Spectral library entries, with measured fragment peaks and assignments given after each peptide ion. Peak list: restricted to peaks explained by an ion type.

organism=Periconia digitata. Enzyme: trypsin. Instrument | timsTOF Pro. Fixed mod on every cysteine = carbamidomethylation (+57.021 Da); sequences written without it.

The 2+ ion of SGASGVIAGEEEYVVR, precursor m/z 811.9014
357.209 3 internal SGVI
360.151 3 b5
431.219 11 a6
441.201 5 b6-18
459.214 19 b6
554.296 16 b7-18
572.297 23 b7
625.333 4 b8-18
643.337 17 b8
665.356 4 y5
700.354 3 b9
802.897 5 prec-18(2+)
803.394 9 prec-17(2+)
829.396 3 b10
923.440 3 y7
940.430 1 b11-18
980.464 46 y8
1051.502 54 y9
1164.593 54 y10
1320.657 3 y12
1407.698 13 y13
1622.792 100 prec
Confidence: high, 99%

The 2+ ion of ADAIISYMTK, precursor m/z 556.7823
248.157 1 y2
258.110 8 b3
371.188 6 b4
379.200 2 y3
428.235 2 y7(2+)
484.275 1 b5
542.257 3 y4
571.310 3 b6
611.278 1 y5-18
629.291 45 y5
742.371 100 y6
855.454 25 y7
926.503 23 y8
1041.526 9 y9
Confidence: high, 99%

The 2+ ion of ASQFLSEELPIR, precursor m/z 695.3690
287.130 3 b3
385.257 13 y3
498.337 20 y4
519.288 8 a5
547.280 11 b5
607.327 3 y10-18(2+)
616.331 15 y10(2+)
627.378 5 y5
738.412 2 y6-18
756.416 21 y6
825.430 6 y7-18
843.455 100 y7
874.401 2 b8-18
892.397 7 b8
956.532 43 y8
987.474 6 b9-18
1103.605 18 y9
1215.620 4 b11
Confidence: high, 99%